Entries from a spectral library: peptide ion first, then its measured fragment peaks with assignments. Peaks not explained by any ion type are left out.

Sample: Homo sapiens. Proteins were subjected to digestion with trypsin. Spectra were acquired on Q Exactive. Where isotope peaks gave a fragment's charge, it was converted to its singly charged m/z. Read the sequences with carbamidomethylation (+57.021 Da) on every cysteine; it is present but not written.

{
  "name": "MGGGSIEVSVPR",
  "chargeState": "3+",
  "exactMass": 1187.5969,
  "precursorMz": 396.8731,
  "MZ": [102.055,104.053,112.087,201.123,255.146,272.171,371.239,390.144,458.272,485.214,557.342,686.384],
  "relInt": [155,97,56,56,94,390,112,70,999,62,618,62],
  "ann": ["imm(E)","imm(M)","imm(R-NH3)","SI internal","y2-NH3","y2","y3","b5","y4","b6-H2O","y5","y6"]
}
Match confidence: very high

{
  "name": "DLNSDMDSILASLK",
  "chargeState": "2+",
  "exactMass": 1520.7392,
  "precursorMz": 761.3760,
  "MZ": [129.102,147.112,201.123,229.118,347.227,418.265,531.349,731.467,846.488,977.539,1092.557,1179.593,1293.623],
  "relInt": [183,284,999,281,114,117,89,90,125,144,251,422,104],
  "ann": ["y1-H2O","y1","a2","b2","y3","y4","y5","y7","y8","y9","y10","y11","y12"]
}
Match confidence: very high